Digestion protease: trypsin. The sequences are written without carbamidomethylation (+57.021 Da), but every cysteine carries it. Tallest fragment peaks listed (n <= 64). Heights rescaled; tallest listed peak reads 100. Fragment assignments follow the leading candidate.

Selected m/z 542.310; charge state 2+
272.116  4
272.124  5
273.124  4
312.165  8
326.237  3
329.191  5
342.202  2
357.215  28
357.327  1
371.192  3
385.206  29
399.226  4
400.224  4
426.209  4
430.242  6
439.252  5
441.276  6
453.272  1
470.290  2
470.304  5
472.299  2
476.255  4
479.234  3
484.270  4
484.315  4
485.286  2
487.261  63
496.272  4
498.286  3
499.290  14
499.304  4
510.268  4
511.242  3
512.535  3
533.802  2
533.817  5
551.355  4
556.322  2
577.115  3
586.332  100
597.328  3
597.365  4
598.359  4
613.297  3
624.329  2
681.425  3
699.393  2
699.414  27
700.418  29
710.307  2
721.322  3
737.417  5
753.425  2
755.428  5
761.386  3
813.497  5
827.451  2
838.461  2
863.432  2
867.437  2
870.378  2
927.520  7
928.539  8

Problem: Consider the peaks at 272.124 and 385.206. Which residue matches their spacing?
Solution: The spacing of 113.082 matches leucine or isoleucine (L/I), whose residue mass is 113.084.

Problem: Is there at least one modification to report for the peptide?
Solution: None to report.

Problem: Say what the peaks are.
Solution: 586.332 y6, 487.261 y5, 385.206 b4, 357.215 a4, 699.414 y7, 312.165 y3-NH3, 927.520 y9, 430.242 y4, 755.428 b8, 737.417 b8-H2O, 329.191 y3, 272.124 b3, 597.365 b6, 498.286 b5, 533.802 parent-NH3²⁺, 342.202 internal DII

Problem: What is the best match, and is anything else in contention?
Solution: GVDIIVGTPGR
Reliability: 99%
Other candidates: none

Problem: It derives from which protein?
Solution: DEAD-box ATP-dependent RNA helicase 53-like (LOC104221626, A0A1U7W9U7, Nicotiana sylvestris), residues 221 to 231 (not unique: other genes encoding it, 1).

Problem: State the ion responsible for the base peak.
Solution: The ion at m/z 586.332 is y6, corresponding to the last 6 residues (VGTPGR), charge 1+.